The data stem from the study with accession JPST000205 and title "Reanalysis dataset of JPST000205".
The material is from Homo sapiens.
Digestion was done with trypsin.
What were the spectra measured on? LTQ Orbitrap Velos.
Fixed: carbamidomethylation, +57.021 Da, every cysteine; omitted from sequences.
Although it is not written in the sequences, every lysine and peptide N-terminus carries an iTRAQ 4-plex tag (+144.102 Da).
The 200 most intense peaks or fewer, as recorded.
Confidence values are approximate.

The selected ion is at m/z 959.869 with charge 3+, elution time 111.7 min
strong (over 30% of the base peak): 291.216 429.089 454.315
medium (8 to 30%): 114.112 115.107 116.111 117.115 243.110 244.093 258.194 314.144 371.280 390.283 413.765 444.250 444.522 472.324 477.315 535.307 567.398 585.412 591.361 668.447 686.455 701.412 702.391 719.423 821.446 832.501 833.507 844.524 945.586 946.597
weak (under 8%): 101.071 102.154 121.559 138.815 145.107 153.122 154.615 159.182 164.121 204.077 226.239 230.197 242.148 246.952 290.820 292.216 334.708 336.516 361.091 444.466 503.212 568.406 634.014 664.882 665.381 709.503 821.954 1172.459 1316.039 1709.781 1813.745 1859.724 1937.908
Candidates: {"IITITGTQDQIQNAQYLLQNSVK": "99%"}
Formula: C121[13C]6H213N33[15N]2O40 | Calculated mass: 2876.5851 Da | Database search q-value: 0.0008 | Taxon: Homo sapiens | Observed mass: 2876.585 Da | Stretches of unproven order: G6-T7, Q8-Y16
What each peak is: 291.216 = y1, 454.315 = b3-H2O, 832.501 = y6, 567.398 = b4-H2O, 591.361 = y4, 585.412 = b4, 472.324 = b3, 390.283 = y2, 719.423 = y5, 477.315 = y3, 686.455 = b5, 702.391 = y5-NH3, 244.093 = int(QD), 371.280 = b2, 668.447 = b5-H2O, 945.586 = y7, 314.144 = int(QNA), 116.111 = tag reporter, 258.194 = b1, 844.524 = b7, 946.597 = y7 13C, 117.115 = tag reporter, 115.107 = tag reporter, 701.412 = y5-H2O, 114.112 = tag reporter, 243.110 = int(QN), 833.507 = y6 13C, 242.148 = int(QI), 101.071 = immonium Q, 568.406 = b4-H2O 13C, 230.197 = a1